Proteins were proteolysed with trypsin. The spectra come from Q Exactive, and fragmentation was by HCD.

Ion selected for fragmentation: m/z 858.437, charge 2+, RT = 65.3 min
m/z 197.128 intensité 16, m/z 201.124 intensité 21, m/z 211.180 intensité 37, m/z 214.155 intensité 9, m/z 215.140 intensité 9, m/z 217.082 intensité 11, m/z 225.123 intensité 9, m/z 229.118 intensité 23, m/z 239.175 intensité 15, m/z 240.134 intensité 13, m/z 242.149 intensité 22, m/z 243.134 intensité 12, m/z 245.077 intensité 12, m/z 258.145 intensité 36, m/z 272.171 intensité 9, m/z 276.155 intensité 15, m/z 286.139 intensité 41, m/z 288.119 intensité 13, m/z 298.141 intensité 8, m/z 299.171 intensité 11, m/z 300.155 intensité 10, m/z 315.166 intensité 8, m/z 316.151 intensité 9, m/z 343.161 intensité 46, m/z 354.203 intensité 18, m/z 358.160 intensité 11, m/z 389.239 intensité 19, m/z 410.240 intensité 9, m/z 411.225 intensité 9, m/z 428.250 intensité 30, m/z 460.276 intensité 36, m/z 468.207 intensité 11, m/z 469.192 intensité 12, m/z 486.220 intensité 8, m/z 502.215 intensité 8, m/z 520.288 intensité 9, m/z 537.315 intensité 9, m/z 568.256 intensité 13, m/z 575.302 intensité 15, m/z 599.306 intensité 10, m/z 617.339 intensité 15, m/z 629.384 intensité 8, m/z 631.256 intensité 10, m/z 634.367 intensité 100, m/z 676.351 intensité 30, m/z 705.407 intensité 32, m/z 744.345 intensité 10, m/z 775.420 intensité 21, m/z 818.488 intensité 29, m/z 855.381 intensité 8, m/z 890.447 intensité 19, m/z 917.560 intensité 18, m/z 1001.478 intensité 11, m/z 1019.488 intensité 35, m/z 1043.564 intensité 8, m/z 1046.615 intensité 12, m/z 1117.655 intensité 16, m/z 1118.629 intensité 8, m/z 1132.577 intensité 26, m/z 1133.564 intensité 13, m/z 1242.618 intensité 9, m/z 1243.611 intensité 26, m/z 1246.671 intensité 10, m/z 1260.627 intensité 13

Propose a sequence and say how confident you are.
GIDGIQIEDVTDALEK, firm, 99%

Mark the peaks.
258.145 [a3]; 276.155 [y2]; 286.139 [b3]; 288.119 [internal TDA]; 298.141 [internal DVT-18]; 299.171 [internal GIQ]; 300.155 [internal DAL]; 315.166 [a4]; 316.151 [internal DVT]; 343.161 [b4]; 358.160 [internal IED]; 389.239 [y3]; 460.276 [y4]; 486.220 [internal QIED]; 575.302 [y5]; 676.351 [y6]; 775.420 [y7]; 890.447 [y8]; 1001.478 [y9-18]; 1019.488 [y9]; 1132.577 [y10]; 1242.618 [y11-18]; 1243.611 [y11-17]; 1260.627 [y11]